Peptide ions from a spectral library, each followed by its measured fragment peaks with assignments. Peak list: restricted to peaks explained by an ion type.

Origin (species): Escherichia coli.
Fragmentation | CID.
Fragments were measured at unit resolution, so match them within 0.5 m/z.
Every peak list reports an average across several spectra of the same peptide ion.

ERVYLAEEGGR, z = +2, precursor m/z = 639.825
269.20, 3 [b2-NH3+]
286.30, 3 [b2+]
289.30, 11 [y3+]
418.30, 15 [y4+]
419.30, 2 [y4+ isotope]
548.30, 2 [b4+]
575.50, 74 [y10++]
618.30, 8 [y6+]
619.40, 2 [y6+ isotope]
630.90, 100 [prec-H2O++]
661.50, 3 [b5+]
731.40, 8 [y7+]
732.50, 9 [b6+]
733.50, 3 [b6+ isotope]
843.50, 3 [b7-H2O+]
861.50, 16 [b7+]
862.50, 5 [b7+ isotope]
894.50, 9 [y8+]
895.50, 3 [y8+ isotope]
990.50, 10 [b8+]
991.60, 5 [b8+ isotope]
993.50, 12 [y9+]
994.60, 6 [y9+ isotope]
1104.50, 2 [b10+]
Chance of being right: 0.99